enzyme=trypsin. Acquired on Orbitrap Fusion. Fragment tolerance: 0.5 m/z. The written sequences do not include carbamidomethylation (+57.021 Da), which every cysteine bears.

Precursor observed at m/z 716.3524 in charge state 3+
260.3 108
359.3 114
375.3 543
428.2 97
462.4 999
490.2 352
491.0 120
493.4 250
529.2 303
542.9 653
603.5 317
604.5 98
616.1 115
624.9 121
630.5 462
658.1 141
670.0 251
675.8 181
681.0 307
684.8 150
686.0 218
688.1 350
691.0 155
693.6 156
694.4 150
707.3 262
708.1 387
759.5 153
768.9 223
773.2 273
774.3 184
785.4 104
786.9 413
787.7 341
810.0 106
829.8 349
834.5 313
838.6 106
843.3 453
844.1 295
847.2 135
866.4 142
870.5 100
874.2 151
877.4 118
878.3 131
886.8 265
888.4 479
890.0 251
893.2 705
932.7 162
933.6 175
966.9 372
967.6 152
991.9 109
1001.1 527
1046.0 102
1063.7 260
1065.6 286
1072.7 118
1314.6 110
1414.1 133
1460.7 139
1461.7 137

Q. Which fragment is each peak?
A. y2+ = 260.3, y3+ = 375.3, y4+ = 462.4, b9++ = 493.4, b10++ = 542.9, y11++ = 630.5, b14++ = 786.9, b15-H2O++ = 834.5, b15++ = 843.3, b8-H2O+ = 870.5, b16++ = 886.8, b8+ = 888.4, y8+ = 932.7, y17++ = 966.9, b18++ = 1001.1, y9+ = 1063.7

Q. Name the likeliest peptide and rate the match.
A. TLTDDDINPVMDEILSDLK, probability 99%

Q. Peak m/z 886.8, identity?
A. The peak at m/z 886.8 is assigned to b16++, which represents the first 16 residues (TLTDDDINPVMDEILS), charge 2+.

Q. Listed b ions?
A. b8, b9, b10, b14, b15, b16 and b18.

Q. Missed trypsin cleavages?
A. No missed sites.

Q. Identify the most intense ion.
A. m/z 462.4 is y4+: the last 4 residues (SDLK), charge 1+.